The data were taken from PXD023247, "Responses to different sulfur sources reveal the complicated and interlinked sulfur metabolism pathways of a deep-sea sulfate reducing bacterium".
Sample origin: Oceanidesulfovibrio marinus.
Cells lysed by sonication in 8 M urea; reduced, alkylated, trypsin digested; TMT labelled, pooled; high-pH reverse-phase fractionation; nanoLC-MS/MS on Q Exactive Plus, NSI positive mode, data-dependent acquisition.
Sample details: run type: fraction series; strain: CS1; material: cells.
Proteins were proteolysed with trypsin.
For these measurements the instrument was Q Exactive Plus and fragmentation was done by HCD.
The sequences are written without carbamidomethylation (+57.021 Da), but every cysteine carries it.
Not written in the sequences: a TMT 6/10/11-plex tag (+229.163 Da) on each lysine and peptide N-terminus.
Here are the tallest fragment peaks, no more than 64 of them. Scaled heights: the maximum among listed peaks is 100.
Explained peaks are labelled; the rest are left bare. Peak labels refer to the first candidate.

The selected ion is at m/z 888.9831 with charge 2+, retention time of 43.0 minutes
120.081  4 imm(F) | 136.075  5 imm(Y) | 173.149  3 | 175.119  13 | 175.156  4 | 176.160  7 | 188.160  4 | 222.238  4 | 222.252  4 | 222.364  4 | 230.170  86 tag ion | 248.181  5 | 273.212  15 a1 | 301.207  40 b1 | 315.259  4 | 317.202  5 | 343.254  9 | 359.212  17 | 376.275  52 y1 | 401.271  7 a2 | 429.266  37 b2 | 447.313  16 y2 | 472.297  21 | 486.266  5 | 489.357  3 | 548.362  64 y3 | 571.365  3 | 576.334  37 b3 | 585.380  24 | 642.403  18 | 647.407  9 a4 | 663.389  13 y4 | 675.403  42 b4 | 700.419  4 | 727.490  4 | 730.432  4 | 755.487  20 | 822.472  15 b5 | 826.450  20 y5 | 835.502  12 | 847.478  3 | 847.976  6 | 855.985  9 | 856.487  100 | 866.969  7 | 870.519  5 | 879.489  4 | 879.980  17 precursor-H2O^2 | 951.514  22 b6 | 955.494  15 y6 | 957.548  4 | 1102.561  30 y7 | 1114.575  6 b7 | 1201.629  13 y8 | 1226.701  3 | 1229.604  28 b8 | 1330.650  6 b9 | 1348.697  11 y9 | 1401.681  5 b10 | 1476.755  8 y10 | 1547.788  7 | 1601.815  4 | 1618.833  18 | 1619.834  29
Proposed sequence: AQFVFEYDTAK (secure)
Precursor error: +0.9 ppm
Intensity explained: 61%
Bonds covered: 10 of 10
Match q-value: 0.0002
Observed mass: 1775.952 Da
Order not fixed by the main ion series: none